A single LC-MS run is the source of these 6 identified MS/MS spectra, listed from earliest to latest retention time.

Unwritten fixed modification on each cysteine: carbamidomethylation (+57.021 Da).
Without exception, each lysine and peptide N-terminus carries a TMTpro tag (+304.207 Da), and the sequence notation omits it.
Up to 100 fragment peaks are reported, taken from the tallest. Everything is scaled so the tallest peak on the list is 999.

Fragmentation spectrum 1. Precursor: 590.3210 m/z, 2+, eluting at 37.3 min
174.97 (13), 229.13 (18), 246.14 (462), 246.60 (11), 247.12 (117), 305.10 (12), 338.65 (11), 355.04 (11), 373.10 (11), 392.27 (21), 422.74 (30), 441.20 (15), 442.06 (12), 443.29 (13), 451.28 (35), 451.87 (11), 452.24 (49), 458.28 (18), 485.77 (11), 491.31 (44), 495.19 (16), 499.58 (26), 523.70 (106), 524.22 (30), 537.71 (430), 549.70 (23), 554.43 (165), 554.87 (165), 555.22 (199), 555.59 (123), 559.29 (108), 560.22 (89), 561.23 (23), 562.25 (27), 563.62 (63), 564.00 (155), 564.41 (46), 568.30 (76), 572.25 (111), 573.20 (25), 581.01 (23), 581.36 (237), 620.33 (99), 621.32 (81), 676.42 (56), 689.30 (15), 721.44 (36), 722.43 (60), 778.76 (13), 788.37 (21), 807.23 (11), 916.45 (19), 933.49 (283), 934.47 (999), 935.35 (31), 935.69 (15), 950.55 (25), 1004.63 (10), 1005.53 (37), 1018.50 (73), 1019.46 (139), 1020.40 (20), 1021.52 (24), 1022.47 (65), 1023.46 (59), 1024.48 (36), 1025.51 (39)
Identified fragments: 246.14: y2 +AR; 559.29: y5 +TPD; 392.27: b1 +S; 491.31: b2 +V; 620.33: b3 +E; 721.44: b4 +T; 933.49: b6 +PD; 581.01: parent-H2O++
Best hit: SVETPDAR with an M+1 precursor - almost certain
Formula: C43[13C]7H84N12[15N]2O18; Matched intensity: 20%

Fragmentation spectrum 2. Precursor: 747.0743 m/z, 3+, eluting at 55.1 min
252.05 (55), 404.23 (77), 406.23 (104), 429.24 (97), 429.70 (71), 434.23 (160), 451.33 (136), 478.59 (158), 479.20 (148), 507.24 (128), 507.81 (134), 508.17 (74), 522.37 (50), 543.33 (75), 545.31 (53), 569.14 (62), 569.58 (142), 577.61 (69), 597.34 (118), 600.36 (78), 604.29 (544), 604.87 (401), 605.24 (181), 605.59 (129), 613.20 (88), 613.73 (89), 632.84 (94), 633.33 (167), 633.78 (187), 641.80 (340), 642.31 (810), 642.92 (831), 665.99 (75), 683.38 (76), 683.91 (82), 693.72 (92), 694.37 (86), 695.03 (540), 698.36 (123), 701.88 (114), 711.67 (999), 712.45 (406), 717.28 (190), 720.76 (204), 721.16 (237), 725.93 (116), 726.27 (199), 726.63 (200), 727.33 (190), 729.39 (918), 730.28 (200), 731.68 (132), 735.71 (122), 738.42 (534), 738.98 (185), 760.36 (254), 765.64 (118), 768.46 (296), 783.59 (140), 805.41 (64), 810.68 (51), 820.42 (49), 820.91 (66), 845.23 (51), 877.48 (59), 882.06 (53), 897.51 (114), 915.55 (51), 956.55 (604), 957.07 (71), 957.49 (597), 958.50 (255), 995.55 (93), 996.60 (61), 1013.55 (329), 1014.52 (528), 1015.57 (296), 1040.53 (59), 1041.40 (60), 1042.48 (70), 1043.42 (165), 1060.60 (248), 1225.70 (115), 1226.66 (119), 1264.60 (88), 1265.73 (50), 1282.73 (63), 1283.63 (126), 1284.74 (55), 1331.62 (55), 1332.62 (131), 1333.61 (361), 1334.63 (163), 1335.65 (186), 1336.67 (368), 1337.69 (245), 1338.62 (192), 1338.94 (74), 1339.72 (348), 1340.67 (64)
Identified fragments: 404.23: y4; 600.36: y6 +PV; 1013.55: y11; 507.24: y11++; 1282.73: y14 +PTA; 642.31: y14++; 406.23: b1 +T; 760.36: b5; 956.55: b7 +PV; 1225.70: b10 +PTA; 613.73: b10++; 683.38: y7-H2O; 604.29: b10-H2O++
Best hit: TPAGEPVPTAPASGTPVAGTR with an M+1 precursor - highly likely
Formula: C91[13C]7H161N25[15N]2O32; Matched intensity: 17%

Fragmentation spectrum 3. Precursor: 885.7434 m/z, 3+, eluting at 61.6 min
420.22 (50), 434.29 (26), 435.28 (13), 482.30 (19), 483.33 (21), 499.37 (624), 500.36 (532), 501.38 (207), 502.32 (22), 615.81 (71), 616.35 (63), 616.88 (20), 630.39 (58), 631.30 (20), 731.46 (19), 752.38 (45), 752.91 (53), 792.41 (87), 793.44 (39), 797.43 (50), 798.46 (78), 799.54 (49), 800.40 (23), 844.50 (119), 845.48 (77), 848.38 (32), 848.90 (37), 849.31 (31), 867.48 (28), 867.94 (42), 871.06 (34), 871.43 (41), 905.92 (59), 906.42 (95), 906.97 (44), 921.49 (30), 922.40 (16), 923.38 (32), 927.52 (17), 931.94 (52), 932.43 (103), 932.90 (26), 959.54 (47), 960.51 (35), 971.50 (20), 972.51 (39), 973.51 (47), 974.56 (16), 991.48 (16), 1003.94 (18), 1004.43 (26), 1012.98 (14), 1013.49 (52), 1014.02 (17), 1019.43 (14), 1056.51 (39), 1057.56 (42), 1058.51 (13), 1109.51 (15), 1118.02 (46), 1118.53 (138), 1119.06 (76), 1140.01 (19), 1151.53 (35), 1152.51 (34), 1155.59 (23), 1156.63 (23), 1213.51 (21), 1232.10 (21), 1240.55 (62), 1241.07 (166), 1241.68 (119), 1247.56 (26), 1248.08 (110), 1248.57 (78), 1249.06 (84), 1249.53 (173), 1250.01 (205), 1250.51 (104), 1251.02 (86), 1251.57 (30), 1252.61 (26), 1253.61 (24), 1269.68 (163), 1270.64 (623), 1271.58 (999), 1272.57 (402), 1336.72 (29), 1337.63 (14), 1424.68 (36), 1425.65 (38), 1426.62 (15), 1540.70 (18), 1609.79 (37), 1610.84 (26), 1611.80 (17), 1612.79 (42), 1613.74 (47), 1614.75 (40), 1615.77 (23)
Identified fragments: 630.39: y6; 844.50: y8 +LT; 959.54: y9 +D; 752.38: y14++; 867.48: y16++ +TE; 931.94: y17++ +E; 1118.02: y20++ +WAD; 420.22: b1 +D; 792.41: b4 +WAD; 921.49: b5 +E; 1151.53: b7 +TE; 1424.68: b10 +TGD; 848.38: b12++ +RD; 905.92: b13++ +D; 1240.55: b20++; 631.30: y6 13C; 793.44: b4 13C; 845.48: y8 13C; 922.40: b5 13C; 960.51: y9 13C; 1425.65: b10 13C
Best hit: DWADETETGDRDDLTPGVSDR with an M+1 precursor - highly likely
Formula: C103[13C]7H169N29[15N]2O45; Matched intensity: 13%

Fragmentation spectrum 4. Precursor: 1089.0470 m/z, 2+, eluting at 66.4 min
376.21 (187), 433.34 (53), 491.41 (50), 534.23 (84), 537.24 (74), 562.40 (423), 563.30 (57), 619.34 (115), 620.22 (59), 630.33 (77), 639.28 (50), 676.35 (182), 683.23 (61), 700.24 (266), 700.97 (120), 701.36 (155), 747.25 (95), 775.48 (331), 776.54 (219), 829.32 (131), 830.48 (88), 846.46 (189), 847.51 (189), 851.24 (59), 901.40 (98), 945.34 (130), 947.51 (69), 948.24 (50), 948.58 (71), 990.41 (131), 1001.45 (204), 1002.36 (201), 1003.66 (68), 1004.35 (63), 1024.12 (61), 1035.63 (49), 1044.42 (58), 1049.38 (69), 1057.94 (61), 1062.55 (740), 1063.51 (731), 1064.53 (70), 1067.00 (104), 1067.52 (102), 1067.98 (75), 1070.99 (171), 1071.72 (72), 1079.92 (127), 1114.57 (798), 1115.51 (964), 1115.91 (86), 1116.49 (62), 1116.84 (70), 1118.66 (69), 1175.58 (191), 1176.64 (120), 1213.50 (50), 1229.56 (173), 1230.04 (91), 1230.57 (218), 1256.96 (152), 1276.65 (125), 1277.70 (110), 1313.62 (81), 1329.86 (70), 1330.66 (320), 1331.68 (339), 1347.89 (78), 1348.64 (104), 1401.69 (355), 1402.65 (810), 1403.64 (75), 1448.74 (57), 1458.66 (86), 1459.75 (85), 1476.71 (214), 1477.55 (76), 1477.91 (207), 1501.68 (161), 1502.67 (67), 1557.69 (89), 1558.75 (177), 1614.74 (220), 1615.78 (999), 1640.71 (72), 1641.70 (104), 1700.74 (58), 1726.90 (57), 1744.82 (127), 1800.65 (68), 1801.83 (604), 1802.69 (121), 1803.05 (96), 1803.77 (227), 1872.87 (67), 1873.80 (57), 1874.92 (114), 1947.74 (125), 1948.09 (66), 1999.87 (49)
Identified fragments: 537.24: y4; 700.24: y5 +Y; 829.32: y6 +E; 1001.45: y8 +TA; 1114.57: y9 +L; 1229.56: y10 +D; 1330.66: y11 +T; 1401.69: y12 +A; 1557.69: y14 +GV; 1614.74: y15 +G; 901.40: y17++ +GE; 376.21: b1 +A; 433.34: b2 +G; 562.40: b3 +E; 619.34: b4 +G; 676.35: b5 +G; 775.48: b6 +V; 846.46: b7 +A; 947.51: b8 +T; 1062.55: b9 +D; 1175.58: b10 +L; 1276.65: b11 +T; 1347.89: b12 +A; 1476.71: b13 +E; 683.23: y5-NH3; 1313.62: y11-NH3; 1726.90: y16-NH3; 1044.42: b9-H2O; 1458.66: b13-H2O; 534.23: a3; 1448.74: a13; 563.30: b3 13C; 620.22: b4 13C; 830.48: y6 13C; 1176.64: b10 13C; 1277.70: b11 13C; 1459.75: b13-H2O 13C; 1477.55: b13 13C
Best hit: AGEGGVATDLTAEYYAQR with an M+1 precursor - highly likely
Formula: C88[13C]7H147N23[15N]2O33; Matched intensity: 40%

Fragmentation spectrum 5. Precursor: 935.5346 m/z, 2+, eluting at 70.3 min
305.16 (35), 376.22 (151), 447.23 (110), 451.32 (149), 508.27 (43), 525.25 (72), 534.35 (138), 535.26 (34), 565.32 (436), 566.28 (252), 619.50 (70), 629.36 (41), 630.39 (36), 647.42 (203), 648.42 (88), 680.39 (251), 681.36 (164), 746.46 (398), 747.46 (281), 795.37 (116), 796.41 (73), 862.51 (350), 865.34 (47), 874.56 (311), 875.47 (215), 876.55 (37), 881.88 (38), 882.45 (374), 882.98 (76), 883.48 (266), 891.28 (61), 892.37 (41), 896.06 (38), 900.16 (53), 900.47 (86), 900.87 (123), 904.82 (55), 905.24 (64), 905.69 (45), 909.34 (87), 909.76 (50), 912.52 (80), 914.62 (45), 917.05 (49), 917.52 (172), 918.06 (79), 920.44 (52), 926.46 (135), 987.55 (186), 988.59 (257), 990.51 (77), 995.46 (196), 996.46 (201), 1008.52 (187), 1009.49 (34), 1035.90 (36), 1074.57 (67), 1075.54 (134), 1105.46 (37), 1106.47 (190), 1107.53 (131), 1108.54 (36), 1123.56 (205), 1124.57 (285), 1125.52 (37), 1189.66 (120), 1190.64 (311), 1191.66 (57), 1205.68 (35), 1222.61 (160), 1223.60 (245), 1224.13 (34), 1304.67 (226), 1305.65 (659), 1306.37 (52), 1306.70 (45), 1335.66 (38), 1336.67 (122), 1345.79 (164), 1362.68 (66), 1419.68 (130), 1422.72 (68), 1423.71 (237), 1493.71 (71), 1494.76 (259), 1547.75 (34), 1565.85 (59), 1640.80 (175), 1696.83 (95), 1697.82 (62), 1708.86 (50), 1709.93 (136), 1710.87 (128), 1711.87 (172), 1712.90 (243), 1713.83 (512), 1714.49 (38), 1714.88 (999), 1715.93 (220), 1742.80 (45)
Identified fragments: 451.32: y1 +K; 508.27: y2 +G; 565.32: y3 +G; 680.39: y4 +D; 795.37: y5 +D; 882.45: y6 +S; 995.46: y7 +L; 1123.56: y8 +Q; 1222.61: y9 +V; 1335.66: y10 +L; 1422.72: y11 +S; 1493.71: y12 +A; 376.22: b1 +A; 447.23: b2 +A; 534.35: b3 +S; 647.42: b4 +L; 746.46: b5 +V; 874.56: b6 +Q; 987.55: b7 +L; 1074.57: b8 +S; 1189.66: b9 +D; 1304.67: b10 +D; 865.34: y6-NH3; 1106.47: y8-NH3; 1205.68: y9-NH3; 629.36: b4-H2O; 619.50: a4; 535.26: b3 13C; 648.42: b4 13C; 796.41: y5 13C; 875.47: b6 13C; 1107.53: y8-NH3 13C
Best hit: AASLVQLSDDGGK with an M+1 precursor - almost certain
Formula: C68[13C]14H139N17[15N]4O27; Matched intensity: 34%

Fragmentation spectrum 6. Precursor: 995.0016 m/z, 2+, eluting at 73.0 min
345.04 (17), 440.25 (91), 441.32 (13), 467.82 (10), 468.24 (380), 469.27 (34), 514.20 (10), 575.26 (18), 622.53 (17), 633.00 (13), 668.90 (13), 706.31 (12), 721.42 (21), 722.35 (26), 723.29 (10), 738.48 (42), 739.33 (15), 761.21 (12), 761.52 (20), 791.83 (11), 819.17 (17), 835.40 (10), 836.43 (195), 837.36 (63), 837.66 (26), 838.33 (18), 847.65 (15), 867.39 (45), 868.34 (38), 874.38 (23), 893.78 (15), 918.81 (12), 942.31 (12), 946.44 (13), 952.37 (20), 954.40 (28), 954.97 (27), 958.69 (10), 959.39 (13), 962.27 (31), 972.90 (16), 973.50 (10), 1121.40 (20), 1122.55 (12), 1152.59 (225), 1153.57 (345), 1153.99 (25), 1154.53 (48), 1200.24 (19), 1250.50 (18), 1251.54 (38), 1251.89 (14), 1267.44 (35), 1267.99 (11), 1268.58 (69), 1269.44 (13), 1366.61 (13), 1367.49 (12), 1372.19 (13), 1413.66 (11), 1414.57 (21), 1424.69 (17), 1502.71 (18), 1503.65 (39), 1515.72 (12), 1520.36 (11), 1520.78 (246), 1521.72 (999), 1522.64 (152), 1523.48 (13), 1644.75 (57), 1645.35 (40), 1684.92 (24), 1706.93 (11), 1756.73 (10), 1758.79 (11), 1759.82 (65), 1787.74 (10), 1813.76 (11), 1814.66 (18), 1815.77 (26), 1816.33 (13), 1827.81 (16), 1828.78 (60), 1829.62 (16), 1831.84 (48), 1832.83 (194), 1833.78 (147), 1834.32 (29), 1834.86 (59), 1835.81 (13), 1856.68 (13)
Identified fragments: 738.48: y6; 867.39: y7 +E; 1152.59: y10 +GVE; 1267.44: y11 +D; 1520.78: y14 +PGV; 468.24: b1 +Y; 836.43: b5; 1503.65: y14-NH3; 440.25: a1; 469.27: b1 13C; 739.33: y6 13C; 837.36: b5 13C
Best hit: YPGVDGVEEYTEGIR with an M+1 precursor - almost certain
Formula: C82[13C]7H135N19[15N]2O30; Matched intensity: 29%

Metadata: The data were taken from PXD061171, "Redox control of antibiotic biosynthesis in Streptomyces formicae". In terms of species, the sample is from Streptomyces formicae. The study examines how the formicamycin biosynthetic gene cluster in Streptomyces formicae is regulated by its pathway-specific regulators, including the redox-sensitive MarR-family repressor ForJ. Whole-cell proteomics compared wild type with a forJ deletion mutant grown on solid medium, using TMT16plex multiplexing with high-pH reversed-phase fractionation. Experimental condition: material: whole-cell biomass; medium: SFM agar; time: 5 days growth. Protease used: trypsin. Instrument: Orbitrap Eclipse; fragmentation: CID. Fragment masses are of low resolution, good to about 0.5 m/z.